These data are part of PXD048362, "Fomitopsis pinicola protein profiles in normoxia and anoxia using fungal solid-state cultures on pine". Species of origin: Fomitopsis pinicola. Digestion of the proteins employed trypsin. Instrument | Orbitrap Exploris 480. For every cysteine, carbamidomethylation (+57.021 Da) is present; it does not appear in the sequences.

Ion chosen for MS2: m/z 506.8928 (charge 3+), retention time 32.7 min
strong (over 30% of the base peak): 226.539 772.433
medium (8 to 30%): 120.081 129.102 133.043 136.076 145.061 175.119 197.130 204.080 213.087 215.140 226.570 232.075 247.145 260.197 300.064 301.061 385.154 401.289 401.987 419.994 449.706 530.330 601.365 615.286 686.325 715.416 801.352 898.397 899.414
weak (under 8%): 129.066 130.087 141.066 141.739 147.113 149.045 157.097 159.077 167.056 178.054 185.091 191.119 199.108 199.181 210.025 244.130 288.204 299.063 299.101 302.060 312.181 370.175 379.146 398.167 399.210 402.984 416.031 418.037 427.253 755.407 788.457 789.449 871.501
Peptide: ELCAFPDASESHR
Confidence: 0.99
Elemental formula: C63H95N19O23S
Calculated mass: 1517.6569 Da
Error: -0.2 ppm
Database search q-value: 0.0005
Protein match: Saccharopine dehydrogenase [NADP(+), L-glutamate-forming] (FOMPIDRAFT_1026538, S8DL08)
Precursor neutral mass: 1517.657 Da
Marked peaks: 120.08 is F immonium, 133.04 is C(cam) immonium, 175.12 is y1, 215.14 is a2, 312.18 is y2, 379.15 is int CAF, 385.15 is b3-H2O, 399.21 is y3, 449.71 is y8 2+, 615.29 is y5, 686.33 is y6, 801.35 is y7, 898.40 is y8